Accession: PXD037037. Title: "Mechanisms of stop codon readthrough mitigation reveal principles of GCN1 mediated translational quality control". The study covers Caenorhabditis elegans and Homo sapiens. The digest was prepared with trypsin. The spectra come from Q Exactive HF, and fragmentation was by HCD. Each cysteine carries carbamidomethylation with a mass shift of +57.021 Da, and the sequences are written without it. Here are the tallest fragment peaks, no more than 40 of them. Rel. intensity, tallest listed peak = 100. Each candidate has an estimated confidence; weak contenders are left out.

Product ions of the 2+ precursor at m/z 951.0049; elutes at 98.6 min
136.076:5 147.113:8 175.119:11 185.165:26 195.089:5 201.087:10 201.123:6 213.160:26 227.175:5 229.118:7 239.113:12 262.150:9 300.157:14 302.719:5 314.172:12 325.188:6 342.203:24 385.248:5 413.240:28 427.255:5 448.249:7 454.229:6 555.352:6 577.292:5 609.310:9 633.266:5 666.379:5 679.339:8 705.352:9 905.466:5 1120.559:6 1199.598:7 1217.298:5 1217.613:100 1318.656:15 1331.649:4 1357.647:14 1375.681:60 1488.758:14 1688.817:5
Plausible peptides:
* LVEALGTPSQTVQESVSR | very high, 99%
Monoisotopic mass: 1899.9902 Da
Precursor error: +2.7 ppm
Matched intensity: 81%
Species: Caenorhabditis elegans
Precursor neutral mass: 1899.995 Da
Residues the ladder does not order: L1-V2, S9-Q10, T11-V12, S15-V16
Peak identities:
136.076 5 unknown
147.113 8 unknown
175.119 11 y1
185.165 26 a2
195.089 5 unknown
201.087 10 EA internal
201.123 6 TV internal
213.160 26 b2
227.175 5 unknown
229.118 7 VE internal
239.113 12 unknown
262.150 9 y2
300.157 14 VEA internal
302.719 5 unknown
314.172 12 EAL internal
325.188 6 unknown
342.203 24 b3
385.248 5 unknown
413.240 28 b4
427.255 5 unknown
448.249 7 y4
454.229 6 unknown
555.352 6 unknown
577.292 5 y5
609.310 9 y11 2+
633.266 5 unknown
666.379 5 b7-H2O
679.339 8 y13-H2O 2+
705.352 9 y6
905.466 5 y8
1120.559 6 y10
1199.598 7 y11-H2O
1217.298 5 unknown
1217.613 100 y11
1318.656 15 y12
1331.649 4 unknown
1357.647 14 unknown
1375.681 60 y13
1488.758 14 y14
1688.817 5 unknown